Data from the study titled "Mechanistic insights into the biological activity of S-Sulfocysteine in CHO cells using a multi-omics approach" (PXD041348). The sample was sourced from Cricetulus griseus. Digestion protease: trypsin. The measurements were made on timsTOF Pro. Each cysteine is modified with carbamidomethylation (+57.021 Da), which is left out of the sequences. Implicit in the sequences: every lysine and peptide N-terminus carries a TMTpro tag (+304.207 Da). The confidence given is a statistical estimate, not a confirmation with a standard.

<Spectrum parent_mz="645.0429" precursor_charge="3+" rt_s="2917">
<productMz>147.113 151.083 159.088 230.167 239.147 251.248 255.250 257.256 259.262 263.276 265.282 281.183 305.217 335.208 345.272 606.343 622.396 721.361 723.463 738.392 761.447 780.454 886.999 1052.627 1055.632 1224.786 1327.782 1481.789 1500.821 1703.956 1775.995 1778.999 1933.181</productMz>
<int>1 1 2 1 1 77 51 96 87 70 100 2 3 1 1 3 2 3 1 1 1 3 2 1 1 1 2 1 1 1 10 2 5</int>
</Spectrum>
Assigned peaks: 780.454 [y5], 1327.782 [y7], 606.343 [b3], 305.217 [tag ion]
Sequence: TAEDKGTGNK
Match confidence: 90%
Runners-up: none
Modified residues: only the fixed ones
Mass error: -1.5 ppm
Bonds covered: 2 of 9
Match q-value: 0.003
Order not fixed by the main ion series: T1-E3, D4-K5, G6-K10